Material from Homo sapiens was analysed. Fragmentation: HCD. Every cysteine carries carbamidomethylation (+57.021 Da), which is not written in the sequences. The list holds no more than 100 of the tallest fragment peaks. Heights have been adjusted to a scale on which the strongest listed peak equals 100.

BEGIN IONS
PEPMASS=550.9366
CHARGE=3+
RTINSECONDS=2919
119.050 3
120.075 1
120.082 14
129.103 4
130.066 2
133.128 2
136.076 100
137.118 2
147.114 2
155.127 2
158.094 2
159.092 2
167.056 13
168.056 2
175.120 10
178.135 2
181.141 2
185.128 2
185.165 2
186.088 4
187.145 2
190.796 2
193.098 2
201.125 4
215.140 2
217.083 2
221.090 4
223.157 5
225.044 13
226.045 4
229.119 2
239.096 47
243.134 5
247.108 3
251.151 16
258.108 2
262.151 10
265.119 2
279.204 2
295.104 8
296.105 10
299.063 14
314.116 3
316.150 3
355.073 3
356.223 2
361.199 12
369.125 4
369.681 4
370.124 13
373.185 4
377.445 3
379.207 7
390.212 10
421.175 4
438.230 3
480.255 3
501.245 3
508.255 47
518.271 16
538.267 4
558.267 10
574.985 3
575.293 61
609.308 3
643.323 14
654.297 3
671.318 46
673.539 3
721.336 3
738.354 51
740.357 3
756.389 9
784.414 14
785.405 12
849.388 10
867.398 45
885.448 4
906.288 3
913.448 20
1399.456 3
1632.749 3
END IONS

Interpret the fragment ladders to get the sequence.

The precursor ion at m/z 550.9366 carries charge 3+, so its neutral mass is 1649.788 Da.

y ions: C-terminus first, starting mass water plus a proton (19.018):
y1 175.120: +156.102 = R
y2 262.151: +87.031 = S
y3 390.212: +128.061 = Q
y4 518.271: +128.059 = Q
y5 575.293: +57.022 = G
y6 738.354: +163.061 = Y
y7 867.398: +129.044 = E
From: last y ion; to: whole peptide (MH+); difference: 783.40 = a gap, not read here

b series, read from the N-terminus, beginning at a proton (1.007):
b2 251.151: +250.144 = possibly H + L/I
b3 379.207: +128.056 = Q
b4 508.255: +129.048 = E
b5 671.318: +163.063 = Y
b7 913.448: +242.130 = possibly E + L/I, or K + N

From b 671.318, y 867.398 and the neutral mass: 113.09 = L/I

Partial sequence: {250.144}QEYLEYGQQSR. Leu and Ile weigh the same, so both are written L.

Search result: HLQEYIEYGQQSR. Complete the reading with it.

250.144: HL, 250.143 by calculation
Whole peptide: calculated 1649.780 Da, measured 1649.788.

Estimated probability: 99%
Interpreted peaks:
136.076	immonium Y
158.094	y1-NH3
175.120	y1
186.088	int. GQ
215.140	int. IE-CO
223.157	a2
243.134	int. IE
251.151	b2
258.108	int. QE
262.151	y2
361.199	b3-H2O
369.681	y6++
373.185	y3-NH3
379.207	b3
390.212	y3
421.175	int. QEY
501.245	y4-NH3
508.255	b4
518.271	y4
558.267	y5-NH3
575.293	y5
643.323	a5
654.297	b5-NH3
671.318	b5
721.336	y6-NH3
738.354	y6
849.388	y7-H2O
867.398	y7
885.448	a7
913.448	b7